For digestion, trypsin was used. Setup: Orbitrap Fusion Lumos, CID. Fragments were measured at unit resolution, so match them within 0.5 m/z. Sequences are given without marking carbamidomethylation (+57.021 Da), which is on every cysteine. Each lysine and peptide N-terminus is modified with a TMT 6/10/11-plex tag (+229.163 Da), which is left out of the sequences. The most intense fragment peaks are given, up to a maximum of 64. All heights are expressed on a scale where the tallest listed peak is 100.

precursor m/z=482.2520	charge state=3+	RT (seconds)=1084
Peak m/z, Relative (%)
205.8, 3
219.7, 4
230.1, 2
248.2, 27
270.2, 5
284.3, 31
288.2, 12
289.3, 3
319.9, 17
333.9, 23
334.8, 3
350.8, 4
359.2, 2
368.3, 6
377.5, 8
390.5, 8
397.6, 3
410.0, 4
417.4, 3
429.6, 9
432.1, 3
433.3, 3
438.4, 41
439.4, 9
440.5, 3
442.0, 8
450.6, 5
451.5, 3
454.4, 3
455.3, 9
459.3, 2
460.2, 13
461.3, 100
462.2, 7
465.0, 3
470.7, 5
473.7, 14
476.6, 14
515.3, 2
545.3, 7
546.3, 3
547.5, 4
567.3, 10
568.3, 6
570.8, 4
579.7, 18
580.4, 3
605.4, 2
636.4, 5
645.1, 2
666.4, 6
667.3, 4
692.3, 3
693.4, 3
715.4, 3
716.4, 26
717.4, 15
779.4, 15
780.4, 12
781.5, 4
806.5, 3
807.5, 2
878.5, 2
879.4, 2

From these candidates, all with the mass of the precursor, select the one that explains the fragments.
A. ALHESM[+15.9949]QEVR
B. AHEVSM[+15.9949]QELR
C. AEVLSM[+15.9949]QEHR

AHEVSM[+15.9949]QELR, labeled B. Tally of matched b and y ions: 0 for A, 16 for B and 1 for C.

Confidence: very high
Peak labels:
b2 438.4
b3++ 284.3
b4++ 333.9
b8++ 579.7
y6 779.4
precursor-H2O+++ 476.6
y2 288.2
b3 567.3
b2 13C 439.4
b5++ 377.5
y6++ 390.5
y4 545.3
b4 666.4
y2-H2O 270.2
y3 417.4
y5 692.3
y7 878.5